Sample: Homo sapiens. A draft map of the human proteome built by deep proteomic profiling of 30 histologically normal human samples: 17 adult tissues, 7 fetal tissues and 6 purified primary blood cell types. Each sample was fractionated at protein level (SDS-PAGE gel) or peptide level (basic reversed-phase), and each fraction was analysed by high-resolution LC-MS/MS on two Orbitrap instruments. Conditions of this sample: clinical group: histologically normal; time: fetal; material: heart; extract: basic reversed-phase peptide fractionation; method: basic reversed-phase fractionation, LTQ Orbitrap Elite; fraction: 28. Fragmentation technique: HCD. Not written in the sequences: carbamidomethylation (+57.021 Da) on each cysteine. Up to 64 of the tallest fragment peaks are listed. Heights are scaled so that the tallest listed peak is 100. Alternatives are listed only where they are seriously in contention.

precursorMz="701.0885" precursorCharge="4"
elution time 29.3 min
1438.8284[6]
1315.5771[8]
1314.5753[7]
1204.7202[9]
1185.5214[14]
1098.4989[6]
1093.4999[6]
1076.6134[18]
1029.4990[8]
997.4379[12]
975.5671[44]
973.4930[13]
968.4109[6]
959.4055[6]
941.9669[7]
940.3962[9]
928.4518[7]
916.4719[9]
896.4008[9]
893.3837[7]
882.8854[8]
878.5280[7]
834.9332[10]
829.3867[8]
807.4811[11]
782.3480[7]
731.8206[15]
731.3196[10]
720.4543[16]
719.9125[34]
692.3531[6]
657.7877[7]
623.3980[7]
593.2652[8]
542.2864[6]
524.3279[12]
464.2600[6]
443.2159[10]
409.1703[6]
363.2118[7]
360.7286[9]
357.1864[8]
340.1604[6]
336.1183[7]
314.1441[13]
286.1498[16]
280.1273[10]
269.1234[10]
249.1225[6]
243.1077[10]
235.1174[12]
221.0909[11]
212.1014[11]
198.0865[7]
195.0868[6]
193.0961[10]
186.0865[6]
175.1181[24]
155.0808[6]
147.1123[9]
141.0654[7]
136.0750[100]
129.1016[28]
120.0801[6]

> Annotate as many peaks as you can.
| m/z | ion |
|---|---|
| 175.1181 | y1 +R |
| 524.3279 | y4 +VHI |
| 623.3980 | y5 +V |
| 720.4543 | y6 +P |
| 360.7286 | y6++ |
| 807.4811 | y7 +S |
| 878.5280 | y8 +A |
| 975.5671 | y9 +P |
| 1076.6134 | y10 +T |
| 1204.7202 | y11 +K |
| 1438.8284 | y13 +PH |
| 719.9125 | y13++ |
| 834.9332 | y15++ +DD |
| 916.4719 | y16++ +Y |
| 973.4930 | y17++ +N |
| 692.3531 | y18+++ +E |
| 186.0865 | b3 +GGA |
| 243.1077 | b4 +G |
| 314.1441 | b5 +A |
| 1029.4990 | y18-NH3++ |
| 286.1498 | a5 |
| 235.1174 | internal PH |
| 363.2118 | internal PHK |
| 464.2600 | internal PHKT |
| 136.0750 | immonium Y |

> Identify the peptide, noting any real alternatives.
GGAGAAGGGGGGENYDDPHKTPASPVVHIR - confident

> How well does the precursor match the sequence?
The mass error is -1.0 ppm, as the calculated m/z is 701.0892.

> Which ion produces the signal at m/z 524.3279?
The peak at m/z 524.3279 is assigned to y4, which represents the last 4 residues (VHIR), charge 1+.

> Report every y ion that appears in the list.
y1, y4, y5, y6, y7, y8, y9, y10, y11, y13, y15, y16, y17 and y18.